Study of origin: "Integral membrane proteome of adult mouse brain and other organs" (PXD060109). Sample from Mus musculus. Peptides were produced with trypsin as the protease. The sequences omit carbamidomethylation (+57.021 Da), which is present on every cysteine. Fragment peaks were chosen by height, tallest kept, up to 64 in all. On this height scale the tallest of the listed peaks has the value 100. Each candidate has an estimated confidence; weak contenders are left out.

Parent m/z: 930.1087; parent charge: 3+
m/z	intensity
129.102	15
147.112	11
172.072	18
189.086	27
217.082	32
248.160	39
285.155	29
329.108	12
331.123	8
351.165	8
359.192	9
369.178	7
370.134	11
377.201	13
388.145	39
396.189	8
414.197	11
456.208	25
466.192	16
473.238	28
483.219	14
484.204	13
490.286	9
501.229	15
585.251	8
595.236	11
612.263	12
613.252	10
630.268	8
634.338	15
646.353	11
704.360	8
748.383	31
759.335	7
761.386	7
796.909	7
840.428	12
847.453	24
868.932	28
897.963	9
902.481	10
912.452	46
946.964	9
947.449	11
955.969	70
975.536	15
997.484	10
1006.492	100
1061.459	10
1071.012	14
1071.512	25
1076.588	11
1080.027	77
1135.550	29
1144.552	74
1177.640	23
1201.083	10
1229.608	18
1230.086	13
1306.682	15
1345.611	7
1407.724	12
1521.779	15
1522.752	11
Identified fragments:
y20++	1006.492
y21++	1080.027
y22++	1144.552
y19++	955.969
y18++	912.452
y2	248.160
b4	388.145
b2	217.082
y7	748.383
y22-H2O++	1135.550
int NGL	285.155
y17++	868.932
a5	473.238
a2	189.086
y21-NH3++	1071.512
y8	847.453
y11	1177.640
y24++	1229.608
int NG	172.072
y1-H2O	129.102
y6	634.338
y9	975.536
y12	1306.682
y14	1521.779
b5	501.229
y21-H2O++	1071.012
b5-H2O	483.219
b5-NH3	484.204
y3	377.201
b6-H2O	612.263
y16++	840.428
y13	1407.724
y10	1076.588
int ENGL	414.197
y1	147.112
y19-NH3++	947.449
b4-H2O	370.134
y20-H2O++	997.484
y23++	1201.083
b6-NH3	613.252
y4	490.286
y3-H2O	359.192
y19-H2O++	946.964
y13++	704.360
b3	331.123
b6	630.268
y14++	761.386
b7-H2O	759.335
y15++	796.909
Sequence: SENGLEFTSSGSANTETTKVNGSLETK, 99%
Formula: C114H186N32O49; Calculated monoisotopic mass: 2787.3046 Da; Precursor error: -0.1 ppm; Explained intensity: 87%; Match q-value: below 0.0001; Protein: Non-selective voltage-gated ion channel VDAC1 (Vdac1, Q60932); Protein positions: 48-74; Species: Mus musculus